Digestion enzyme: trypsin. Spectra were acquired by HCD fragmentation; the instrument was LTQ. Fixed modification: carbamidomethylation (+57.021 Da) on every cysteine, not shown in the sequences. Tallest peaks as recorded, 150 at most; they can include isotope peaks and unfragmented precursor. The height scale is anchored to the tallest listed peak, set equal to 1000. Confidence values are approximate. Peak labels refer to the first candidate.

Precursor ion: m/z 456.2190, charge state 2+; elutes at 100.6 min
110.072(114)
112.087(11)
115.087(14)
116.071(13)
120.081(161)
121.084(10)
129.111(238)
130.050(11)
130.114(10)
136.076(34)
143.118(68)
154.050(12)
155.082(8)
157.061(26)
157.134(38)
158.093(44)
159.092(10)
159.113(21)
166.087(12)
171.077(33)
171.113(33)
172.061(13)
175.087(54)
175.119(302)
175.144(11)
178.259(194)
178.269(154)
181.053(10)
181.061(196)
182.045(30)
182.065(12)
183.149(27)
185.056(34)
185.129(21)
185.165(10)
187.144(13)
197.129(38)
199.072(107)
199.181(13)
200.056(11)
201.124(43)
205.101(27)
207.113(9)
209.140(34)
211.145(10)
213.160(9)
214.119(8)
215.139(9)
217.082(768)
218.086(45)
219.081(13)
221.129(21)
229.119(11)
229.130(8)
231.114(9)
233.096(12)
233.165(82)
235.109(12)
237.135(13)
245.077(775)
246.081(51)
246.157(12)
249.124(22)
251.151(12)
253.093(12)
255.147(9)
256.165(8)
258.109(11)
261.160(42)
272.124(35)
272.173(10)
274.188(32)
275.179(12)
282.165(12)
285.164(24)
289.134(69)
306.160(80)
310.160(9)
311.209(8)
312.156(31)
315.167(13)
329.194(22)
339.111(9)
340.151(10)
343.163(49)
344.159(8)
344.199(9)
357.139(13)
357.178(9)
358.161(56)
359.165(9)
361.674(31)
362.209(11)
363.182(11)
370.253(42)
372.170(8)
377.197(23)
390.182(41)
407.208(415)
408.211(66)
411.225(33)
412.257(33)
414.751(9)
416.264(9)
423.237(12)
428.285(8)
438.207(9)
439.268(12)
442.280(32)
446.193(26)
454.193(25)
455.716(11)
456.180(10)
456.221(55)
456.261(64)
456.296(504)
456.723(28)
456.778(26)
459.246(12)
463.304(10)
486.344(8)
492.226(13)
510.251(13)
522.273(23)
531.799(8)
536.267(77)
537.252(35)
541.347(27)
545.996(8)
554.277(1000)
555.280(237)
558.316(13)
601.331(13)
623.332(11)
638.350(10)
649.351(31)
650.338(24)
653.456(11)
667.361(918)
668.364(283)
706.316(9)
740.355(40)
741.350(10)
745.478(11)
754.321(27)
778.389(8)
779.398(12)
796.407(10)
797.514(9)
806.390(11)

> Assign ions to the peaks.
554.277 [y4], 667.361 [y5], 245.077 [b2], 217.082 [a2], 407.208 [y3], 175.119 [y1], 668.364 [y5 iso1], 555.280 [y4 iso1], 120.081 [imm F], 233.165 [LF-CO internal], 306.160 [y2], 536.267 [y4-H2O], 289.134 [y2-NH3], 408.211 [y3 iso1], 358.161 [b3], 456.221 [parent^2], 246.081 [b2 iso1], 218.086 [a2 iso1], 158.093 [y1-NH3], 261.160 [LF internal], 390.182 [y3-NH3], 537.252 [y4-NH3], 649.351 [y5-H2O], 456.723 [parent^2 iso1], 205.101 [TM-CO internal], 650.338 [y5-NH3], 249.124 [FT internal], 221.129 [FT-CO internal], 233.096 [TM internal], 362.209 [LFT internal], 112.087 [imm R-NH3], 121.084 [imm F iso1], 796.407 [y6], 340.151 [b3-H2O], 344.199 [LFT-H2O internal], 231.114 [FT-H2O internal], 359.165 [b3 iso1], 778.389 [y6-H2O]

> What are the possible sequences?
DELFTMR - confident, 99%

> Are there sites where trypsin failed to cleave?
None present.

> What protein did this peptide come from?
Nod transcriptional regulator protein, LysR family (RHE_PD00318, Q8KKQ0), residues 50 to 56.